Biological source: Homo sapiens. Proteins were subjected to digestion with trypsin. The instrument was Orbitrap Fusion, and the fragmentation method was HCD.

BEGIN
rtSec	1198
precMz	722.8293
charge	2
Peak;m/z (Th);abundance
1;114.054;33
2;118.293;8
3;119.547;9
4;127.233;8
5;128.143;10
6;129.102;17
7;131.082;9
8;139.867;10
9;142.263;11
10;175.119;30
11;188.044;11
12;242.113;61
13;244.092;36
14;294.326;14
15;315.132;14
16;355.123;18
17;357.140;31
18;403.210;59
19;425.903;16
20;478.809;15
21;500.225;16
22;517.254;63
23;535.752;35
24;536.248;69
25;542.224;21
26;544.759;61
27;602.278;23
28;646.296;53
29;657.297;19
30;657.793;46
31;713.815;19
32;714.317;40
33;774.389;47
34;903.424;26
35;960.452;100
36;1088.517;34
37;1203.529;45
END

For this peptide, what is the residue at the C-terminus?
R, that is, arginine.

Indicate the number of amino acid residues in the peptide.
12 residues long.

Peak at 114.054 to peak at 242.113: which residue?
A difference of 128.059 is observed; it matches glutamine (Q), residue mass 128.059.

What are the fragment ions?
| m/z | ion |
|---|---|
| 175.119 | y(1) |
| 403.210 | y(3) |
| 517.254 | y(4) |
| 646.296 | y(5) |
| 774.389 | y(6) |
| 903.424 | y(7) |
| 960.452 | y(8) |
| 1088.517 | y(9) |
| 544.759 | y(9)²⁺ |
| 1203.529 | y(10) |
| 602.278 | y(10)²⁺ |
| 114.054 | b(1) |
| 242.113 | b(2) |
| 357.140 | b(3) |
| 542.224 | b(5) |
| 500.225 | y(4)-NH3 |
| 535.752 | y(9)-H2O²⁺ |
| 536.248 | y(9)-NH3²⁺ |
| 657.297 | y(11)-H2O²⁺ |
| 657.793 | y(11)-NH3²⁺ |
| 713.815 | prec-H2O²⁺ |
| 714.317 | prec-NH3²⁺ |
| 244.092 | internal QD |
| 315.132 | internal QGE |

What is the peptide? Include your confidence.
[+42.0106]-AQDQGEKENPMR
Probability correct: 99%

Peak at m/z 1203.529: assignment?
The m/z 1203.529 peak is y(10), meaning the last 10 residues (DQGEKENPMR), charge 1+.

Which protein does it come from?
Large ribosomal subunit protein uL5 (RPL11, P62913), residues 2 to 13.